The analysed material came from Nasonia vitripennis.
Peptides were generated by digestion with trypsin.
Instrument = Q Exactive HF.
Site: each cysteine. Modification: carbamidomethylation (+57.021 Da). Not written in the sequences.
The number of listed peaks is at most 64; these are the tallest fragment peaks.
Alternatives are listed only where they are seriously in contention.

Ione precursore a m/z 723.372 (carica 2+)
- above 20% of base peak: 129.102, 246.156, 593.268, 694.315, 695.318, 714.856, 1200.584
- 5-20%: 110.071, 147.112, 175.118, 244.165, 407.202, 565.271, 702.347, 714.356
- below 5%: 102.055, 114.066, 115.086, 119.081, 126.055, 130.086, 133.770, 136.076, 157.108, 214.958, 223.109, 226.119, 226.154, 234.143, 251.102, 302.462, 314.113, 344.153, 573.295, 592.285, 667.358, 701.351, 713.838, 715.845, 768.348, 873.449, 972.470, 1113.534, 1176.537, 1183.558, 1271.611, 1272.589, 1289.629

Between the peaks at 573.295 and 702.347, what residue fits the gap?
The spacing of 129.052 matches glutamate (E), whose residue mass is 129.043.

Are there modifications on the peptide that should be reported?
The answer is no.

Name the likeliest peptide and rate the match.
RLSSEEQAALDAR
Confidence: 99%

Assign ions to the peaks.
175.118 -> y1, 246.156 -> y2, 873.449 -> y8, 1176.537 -> y11, 1289.629 -> y12, 573.295 -> b5, 702.347 -> b6, 972.470 -> b9, 1200.584 -> b11, 1271.611 -> b12, 157.108 -> y1-18, 344.153 -> y3-17, 1272.589 -> y12-17, 1183.558 -> b11-17, 592.285 -> b11-17^2, 714.356 -> precursor-18^2, 714.856 -> precursor-17^2, 102.055 -> E immonium

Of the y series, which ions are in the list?
y1, y2, y8, y11 and y12.

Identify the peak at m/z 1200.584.
The peak at m/z 1200.584 is the ion b11, which here means the first 11 residues (RLSSEEQAALD), charge 1+.

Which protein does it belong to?
RRM domain-containing protein (A0A7M7Q6E7), residues 321 to 333.